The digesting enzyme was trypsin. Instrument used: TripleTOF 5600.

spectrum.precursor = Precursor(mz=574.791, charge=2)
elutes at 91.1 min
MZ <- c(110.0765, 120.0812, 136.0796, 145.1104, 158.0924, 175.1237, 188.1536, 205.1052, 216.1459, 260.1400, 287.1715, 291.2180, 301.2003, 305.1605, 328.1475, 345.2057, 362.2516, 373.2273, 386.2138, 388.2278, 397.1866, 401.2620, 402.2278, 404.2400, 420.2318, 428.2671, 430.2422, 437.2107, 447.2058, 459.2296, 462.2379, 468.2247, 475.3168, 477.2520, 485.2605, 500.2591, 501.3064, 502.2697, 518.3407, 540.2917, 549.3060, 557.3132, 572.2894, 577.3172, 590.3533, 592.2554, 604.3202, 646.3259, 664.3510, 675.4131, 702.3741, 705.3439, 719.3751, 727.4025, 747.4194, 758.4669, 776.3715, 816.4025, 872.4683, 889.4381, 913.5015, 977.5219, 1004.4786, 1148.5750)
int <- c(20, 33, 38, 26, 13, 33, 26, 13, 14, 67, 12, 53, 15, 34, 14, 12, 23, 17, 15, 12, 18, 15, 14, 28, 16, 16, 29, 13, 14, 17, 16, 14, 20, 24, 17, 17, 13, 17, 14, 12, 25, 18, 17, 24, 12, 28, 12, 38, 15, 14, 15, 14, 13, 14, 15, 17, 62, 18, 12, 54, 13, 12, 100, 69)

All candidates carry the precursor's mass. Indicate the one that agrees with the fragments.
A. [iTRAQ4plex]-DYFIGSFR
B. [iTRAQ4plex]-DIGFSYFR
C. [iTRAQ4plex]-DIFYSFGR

Answer: B

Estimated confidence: 0.98
Fragment annotation: 260.1400 is b1, 776.3715 is y6, 136.0796 is imm(Y), 305.1605 is y2-NH3, 175.1237 is y1, 120.0812 is imm(F), 430.2422 is b3, 145.1104 is intact tag, 577.3172 is b4, 572.2894 is y4, 373.2273 is b2, 485.2605 is y3, 664.3510 is b5, 468.2247 is y3-NH3, 158.0924 is y1-NH3